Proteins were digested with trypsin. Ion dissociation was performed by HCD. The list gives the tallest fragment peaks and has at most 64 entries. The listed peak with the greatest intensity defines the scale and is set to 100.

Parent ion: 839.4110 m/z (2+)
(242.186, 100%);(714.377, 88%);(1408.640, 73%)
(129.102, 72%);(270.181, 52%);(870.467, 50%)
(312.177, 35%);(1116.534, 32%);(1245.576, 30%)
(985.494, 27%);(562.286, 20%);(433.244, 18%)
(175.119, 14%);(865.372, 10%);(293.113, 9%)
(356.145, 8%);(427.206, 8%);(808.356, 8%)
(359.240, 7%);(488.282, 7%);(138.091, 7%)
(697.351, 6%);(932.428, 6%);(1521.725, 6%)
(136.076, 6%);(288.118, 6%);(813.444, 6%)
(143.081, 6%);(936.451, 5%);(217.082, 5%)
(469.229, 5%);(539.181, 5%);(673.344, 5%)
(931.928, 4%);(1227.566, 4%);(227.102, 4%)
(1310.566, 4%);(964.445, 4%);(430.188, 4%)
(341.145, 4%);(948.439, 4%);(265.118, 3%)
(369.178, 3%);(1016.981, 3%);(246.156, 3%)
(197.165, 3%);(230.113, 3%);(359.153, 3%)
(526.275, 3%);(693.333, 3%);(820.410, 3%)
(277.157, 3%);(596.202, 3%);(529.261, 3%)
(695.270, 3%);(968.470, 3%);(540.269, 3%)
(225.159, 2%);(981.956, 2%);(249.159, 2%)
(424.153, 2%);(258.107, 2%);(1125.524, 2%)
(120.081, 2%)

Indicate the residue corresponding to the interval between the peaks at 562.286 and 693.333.
A gap of 131.047 fits methionine (M), residue mass 131.040.

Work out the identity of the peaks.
[(129.102, "a1"), (136.076, "imm. Y"), (175.119, "y1"), (227.102, "int. PE"), (242.186, "a2"), (246.156, "y2"), (249.159, "int. LY-28"), (265.118, "int. YE-28"), (270.181, "b2"), (277.157, "int. LY"), (293.113, "int. YE"), (356.145, "int. PEE"), (359.240, "y3"), (369.178, "int. DGVP"), (424.153, "int. YEM"), (433.244, "b3"), (469.229, "int. PEEL"), (488.282, "y4"), (539.181, "int. YEMD"), (540.269, "int. PEELA"), (562.286, "b4"), (693.333, "b5"), (697.351, "y6-17"), (714.377, "y6"), (808.356, "b6"), (813.444, "y7"), (865.372, "b7"), (870.467, "y8"), (936.451, "a8"), (964.445, "b8"), (968.470, "y9-17"), (985.494, "y9"), (1116.534, "y10"), (1227.566, "y11-18"), (1245.576, "y11"), (1408.640, "y12"), (1521.725, "y13")]

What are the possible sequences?
1. (+57.02)-VLYEMDGVPEELAR, probability 85%

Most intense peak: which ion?
m/z: 242.186 | Ion: a2 | Description: the first 2 residues (VL), charge 1+, minus CO